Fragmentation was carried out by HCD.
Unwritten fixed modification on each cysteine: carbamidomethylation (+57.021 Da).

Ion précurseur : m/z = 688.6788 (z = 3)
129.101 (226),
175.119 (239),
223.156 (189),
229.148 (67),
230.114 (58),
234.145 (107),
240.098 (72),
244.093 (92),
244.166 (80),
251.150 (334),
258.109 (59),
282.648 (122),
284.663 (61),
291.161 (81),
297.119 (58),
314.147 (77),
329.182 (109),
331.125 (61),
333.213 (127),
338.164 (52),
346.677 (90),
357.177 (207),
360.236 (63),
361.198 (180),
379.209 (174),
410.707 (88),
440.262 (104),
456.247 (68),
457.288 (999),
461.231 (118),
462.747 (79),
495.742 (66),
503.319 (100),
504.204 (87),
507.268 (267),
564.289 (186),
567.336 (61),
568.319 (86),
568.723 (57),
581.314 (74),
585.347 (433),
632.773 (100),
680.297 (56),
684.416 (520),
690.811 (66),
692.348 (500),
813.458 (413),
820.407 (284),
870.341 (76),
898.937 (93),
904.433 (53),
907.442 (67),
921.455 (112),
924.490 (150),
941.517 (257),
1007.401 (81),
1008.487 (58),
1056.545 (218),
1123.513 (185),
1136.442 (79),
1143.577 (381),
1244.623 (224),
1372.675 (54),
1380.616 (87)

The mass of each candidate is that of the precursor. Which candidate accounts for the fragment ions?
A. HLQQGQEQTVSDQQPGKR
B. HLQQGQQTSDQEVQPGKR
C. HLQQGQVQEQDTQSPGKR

B fits best.

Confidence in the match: 0.99
Matched peaks:
  175.119 y1
  223.156 a2
  229.148 y4++
  230.114 internal QT
  240.098 internal QE-H2O
  244.093 internal DQ
  251.150 b2
  258.109 internal QE
  282.648 b5++
  284.663 y5-NH3++
  314.147 internal QQG
  331.125 internal SDQ
  338.164 b6-NH3++
  346.677 b6++
  357.177 internal QEV
  360.236 y3
  361.198 b3-H2O
  379.209 b3
  410.707 b7++
  440.262 y4-NH3
  457.288 y4
  461.231 b8++
  462.747 y8-NH3++
  495.742 b9-H2O++
  507.268 b4
  564.289 b5
  568.319 y5-NH3
  585.347 y5
  684.416 y6
  690.811 b12++
  692.348 b6
  813.458 y7
  820.407 b7
  898.937 y16-NH3++
  904.433 b8-NH3
  907.442 y16++
  921.455 b8
  924.490 y8-NH3
  941.517 y8
  1008.487 b9
  1056.545 y9
  1123.513 b10
  1143.577 y10
  1244.623 y11
  1372.675 y12
  1380.616 b12